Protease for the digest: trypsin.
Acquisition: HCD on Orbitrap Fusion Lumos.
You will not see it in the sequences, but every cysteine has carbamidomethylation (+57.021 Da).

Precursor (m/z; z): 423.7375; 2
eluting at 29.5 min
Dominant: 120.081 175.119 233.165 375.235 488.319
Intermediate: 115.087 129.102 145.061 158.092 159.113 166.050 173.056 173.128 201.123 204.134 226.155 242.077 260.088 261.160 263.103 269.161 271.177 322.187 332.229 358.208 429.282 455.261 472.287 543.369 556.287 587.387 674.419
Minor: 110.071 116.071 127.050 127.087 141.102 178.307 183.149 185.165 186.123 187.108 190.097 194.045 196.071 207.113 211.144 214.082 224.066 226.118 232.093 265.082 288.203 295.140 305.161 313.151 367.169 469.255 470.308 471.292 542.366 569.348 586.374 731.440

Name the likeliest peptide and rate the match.
DGSVISIR, near certain

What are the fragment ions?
[(145.061, "a2+"), (158.092, "y1-NH3+"), (173.056, "b2+"), (175.119, "y1+"), (232.093, "a3+"), (242.077, "b3-H2O+"), (260.088, "b3+"), (271.177, "y2-NH3+"), (288.203, "y2+"), (358.208, "y3-NH3+"), (375.235, "y3+"), (470.308, "y4-H2O+"), (471.292, "y4-NH3+"), (488.319, "y4+"), (587.387, "y5+"), (674.419, "y6+"), (731.440, "y7+")]

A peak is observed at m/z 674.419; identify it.
m/z 674.419 represents y6+, namely the last 6 residues (SVISIR), charge 1+.

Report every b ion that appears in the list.
b2 and b3.

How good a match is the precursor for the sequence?
The expected m/z is 423.7376, making the error -0.3 ppm.